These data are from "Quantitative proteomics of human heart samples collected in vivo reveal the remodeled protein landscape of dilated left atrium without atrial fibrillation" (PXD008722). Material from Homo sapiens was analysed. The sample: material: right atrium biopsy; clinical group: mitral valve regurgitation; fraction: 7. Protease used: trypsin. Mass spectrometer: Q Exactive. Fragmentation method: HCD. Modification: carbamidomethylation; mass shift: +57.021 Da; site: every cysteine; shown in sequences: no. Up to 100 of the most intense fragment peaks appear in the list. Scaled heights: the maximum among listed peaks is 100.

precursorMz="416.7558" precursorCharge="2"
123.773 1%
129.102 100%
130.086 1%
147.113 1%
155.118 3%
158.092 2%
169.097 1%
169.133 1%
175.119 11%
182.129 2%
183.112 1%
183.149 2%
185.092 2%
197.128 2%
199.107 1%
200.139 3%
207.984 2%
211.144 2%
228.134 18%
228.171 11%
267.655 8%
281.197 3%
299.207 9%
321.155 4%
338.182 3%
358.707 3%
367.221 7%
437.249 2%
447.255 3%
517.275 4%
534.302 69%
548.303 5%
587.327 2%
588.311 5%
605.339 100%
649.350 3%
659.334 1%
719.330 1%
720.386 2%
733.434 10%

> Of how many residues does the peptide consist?
It has 7 residues.

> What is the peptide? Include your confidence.
VKAPVYR, 99%

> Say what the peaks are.
  158.092 y1-NH3
  169.097 int(AP)
  169.133 int(PV-CO)
  175.119 y1
  197.128 int(PV)
  200.139 int(KA)
  211.144 b2-NH3
  228.171 b2
  267.655 y4++
  281.197 b3-H2O
  299.207 b3
  321.155 y2-NH3
  338.182 y2
  358.707 y6-NH3++
  367.221 y6++
  437.249 y3
  517.275 y4-NH3
  534.302 y4
  588.311 y5-NH3
  605.339 y5
  733.434 y6

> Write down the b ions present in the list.
b2 and b3.

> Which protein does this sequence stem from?
Dysferlin (DYSF, O75923), residues 1711 to 1717.